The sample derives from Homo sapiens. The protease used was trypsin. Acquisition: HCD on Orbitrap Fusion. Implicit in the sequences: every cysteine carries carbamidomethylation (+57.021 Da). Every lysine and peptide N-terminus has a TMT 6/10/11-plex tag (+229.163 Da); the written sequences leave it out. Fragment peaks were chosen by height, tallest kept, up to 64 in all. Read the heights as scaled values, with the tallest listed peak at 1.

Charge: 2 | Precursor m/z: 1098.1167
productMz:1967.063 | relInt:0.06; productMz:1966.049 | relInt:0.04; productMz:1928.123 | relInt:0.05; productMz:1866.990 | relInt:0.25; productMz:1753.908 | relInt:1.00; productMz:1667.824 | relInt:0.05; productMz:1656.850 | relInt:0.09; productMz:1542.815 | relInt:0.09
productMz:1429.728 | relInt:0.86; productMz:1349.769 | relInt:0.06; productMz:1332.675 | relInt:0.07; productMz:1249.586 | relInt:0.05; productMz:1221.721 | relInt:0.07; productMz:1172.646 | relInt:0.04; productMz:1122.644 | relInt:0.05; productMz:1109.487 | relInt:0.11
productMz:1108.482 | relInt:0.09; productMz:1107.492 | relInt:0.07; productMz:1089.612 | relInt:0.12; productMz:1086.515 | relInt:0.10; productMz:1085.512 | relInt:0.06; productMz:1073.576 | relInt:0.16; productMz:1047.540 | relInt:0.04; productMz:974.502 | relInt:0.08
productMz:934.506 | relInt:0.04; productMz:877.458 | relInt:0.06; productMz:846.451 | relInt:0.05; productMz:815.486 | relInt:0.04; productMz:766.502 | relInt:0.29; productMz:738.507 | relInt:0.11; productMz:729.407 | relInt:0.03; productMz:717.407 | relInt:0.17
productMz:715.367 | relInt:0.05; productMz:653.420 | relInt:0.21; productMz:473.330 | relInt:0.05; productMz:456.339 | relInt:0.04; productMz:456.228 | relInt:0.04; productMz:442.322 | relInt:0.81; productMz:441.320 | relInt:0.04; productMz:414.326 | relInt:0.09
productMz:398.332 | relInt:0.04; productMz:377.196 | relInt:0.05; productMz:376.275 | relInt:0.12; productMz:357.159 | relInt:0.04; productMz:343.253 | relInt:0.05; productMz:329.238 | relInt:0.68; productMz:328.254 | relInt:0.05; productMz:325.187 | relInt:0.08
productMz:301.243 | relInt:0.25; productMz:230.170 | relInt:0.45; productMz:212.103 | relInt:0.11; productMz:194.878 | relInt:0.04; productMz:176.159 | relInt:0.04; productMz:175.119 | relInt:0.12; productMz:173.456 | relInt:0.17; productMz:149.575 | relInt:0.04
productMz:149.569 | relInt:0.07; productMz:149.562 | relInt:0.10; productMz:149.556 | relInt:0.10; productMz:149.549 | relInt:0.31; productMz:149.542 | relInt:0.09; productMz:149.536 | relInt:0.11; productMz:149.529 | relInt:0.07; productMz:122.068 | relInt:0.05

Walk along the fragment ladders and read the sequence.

The precursor at m/z 1098.1167 with charge 2+ has a neutral mass of 2194.219 Da.

y ions read from the C-terminal end; the starting point is water plus a proton (19.018):
y1 175.119: +156.101 = R
y3 377.196: +202.077 = tentatively A + M, or D + S, or T + T, order unknown
y(n) 717.407: +340.211 = a gap that this step does not resolve
y(n) 846.451: +129.044 = E
y(n) 974.502: +128.051 = Q
y(n) 1073.576: +99.074 = V
y(n) 1172.646: +99.070 = V
y(n) 1332.675: +160.029 = C(+57.02)
y(n) 1429.728: +97.053 = P
y(n) 1542.815: +113.087 = L/I
y(n) 1656.850: +114.035 = N
y(n) 1753.908: +97.058 = P
y(n) 1866.990: +113.082 = L/I
Step from the last y ion to MH+: 328.24 = V with the terminal +229.16

b series, read from the N-terminus, beginning at a proton (1.007):
b1 329.238: +328.231 = V with the terminal +229.16
b2 442.322: +113.084 = L/I
b4 653.420: +211.098 = tentatively N + P, order unknown
b5 766.502: +113.082 = L/I
b(n) 1122.644: +356.142 = a gap that this step does not resolve
b(n) 1221.721: +99.077 = V
b(n) 1349.769: +128.048 = Q

So far the sequence reads VLPNLPCVVQE<gap 340.211><gap 202.077>R, with masses in place of the unread parts. Each L may be isoleucine.

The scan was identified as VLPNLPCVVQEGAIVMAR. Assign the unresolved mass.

340.211 Da is GAIV, whose residues add up to 340.211.
202.077 Da is MA, whose residues add up to 202.078.
Calculated mass 2194.217 Da; observed 2194.219 Da.

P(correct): 0.99
Peaks accounted for:
175.12,y1 +R
377.20,y3 +MA
717.41,y7
846.45,y8 +E
974.50,y9 +Q
1073.58,y10 +V
1172.65,y11 +V
1332.68,y12 +C
1429.73,y13 +P
715.37,y13++
1542.82,y14 +L
1656.85,y15 +N
1753.91,y16 +P
877.46,y16++
1866.99,y17 +L
329.24,b1 +V
442.32,b2 +L
653.42,b4 +PN
766.50,b5 +L
1122.64,b8 +PCV
1221.72,b9 +V
1349.77,b10 +Q
301.24,a1
414.33,a2
738.51,a5
1089.61,precursor-NH3++
212.10,internal PN
325.19,internal LPN
357.16,internal PCV
456.23,internal PCVV
230.17,intact tag